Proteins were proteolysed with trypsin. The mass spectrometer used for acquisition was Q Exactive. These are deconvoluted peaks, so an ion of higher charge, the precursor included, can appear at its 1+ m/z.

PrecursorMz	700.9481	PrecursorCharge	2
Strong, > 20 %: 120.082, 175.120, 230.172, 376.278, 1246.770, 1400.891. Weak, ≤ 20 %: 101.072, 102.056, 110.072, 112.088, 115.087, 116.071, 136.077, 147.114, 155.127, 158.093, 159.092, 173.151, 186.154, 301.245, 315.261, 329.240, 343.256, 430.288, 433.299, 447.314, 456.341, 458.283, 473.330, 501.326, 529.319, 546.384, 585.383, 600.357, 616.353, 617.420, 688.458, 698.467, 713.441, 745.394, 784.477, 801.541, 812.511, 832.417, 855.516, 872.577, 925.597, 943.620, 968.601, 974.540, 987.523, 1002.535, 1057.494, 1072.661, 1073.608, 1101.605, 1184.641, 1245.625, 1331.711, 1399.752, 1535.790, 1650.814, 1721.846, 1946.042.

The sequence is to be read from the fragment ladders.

The precursor m/z of 700.9481 at charge 2+ translates to a neutral mass of 1399.882 Da.

The y ions, taken from the C-terminus, build up from water plus a proton (19.018):
y1 376.278: +357.260 = K(+229.16)
y2 433.299: +57.021 = G
y3 546.384: +113.085 = L/I
y4 617.420: +71.036 = A
y5 688.458: +71.038 = A
y6 801.541: +113.083 = L/I
y7 872.577: +71.036 = A
y8 943.620: +71.043 = A
y9 1072.661: +129.041 = E
Whole peptide (MH+) minus the last y ion: 328.23 = V with the terminal +229.16

From the N-terminus, the b series, with one proton (1.007) as its origin:
b1 329.240: +328.233 = V with the terminal +229.16
b2 458.283: +129.043 = E
b3 529.319: +71.036 = A
b4 600.357: +71.038 = A
b5 713.441: +113.084 = L/I
b6 784.477: +71.036 = A
b7 855.516: +71.039 = A
b8 968.601: +113.085 = L/I
What remains between the final b ion and the whole peptide (MH+, less water)? 414.28 = a gap, perhaps G + K(+229.16)

The assignment is (+229.16)-VEAALAALGK(+229.16), and calculation gives its mass as 1399.880 Da. The masses do not tell L from I, so that choice is not read from the ladders.

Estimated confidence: 99%
Fragment annotation: 1400.89: precursor, 230.17: cleaved tag, 376.28: y1, 600.36: b4, 433.30: y2, 688.46: y5, 784.48: b6, 458.28: b2, 855.52: b7, 713.44: b5, 329.24: b1, 529.32: b3, 546.38: y3, 301.25: a1, 617.42: y4, 1072.66: y9, 102.06: imm. E, 801.54: y6, 943.62: y8, 430.29: a2, 872.58: y7, 968.60: b8, 501.33: a3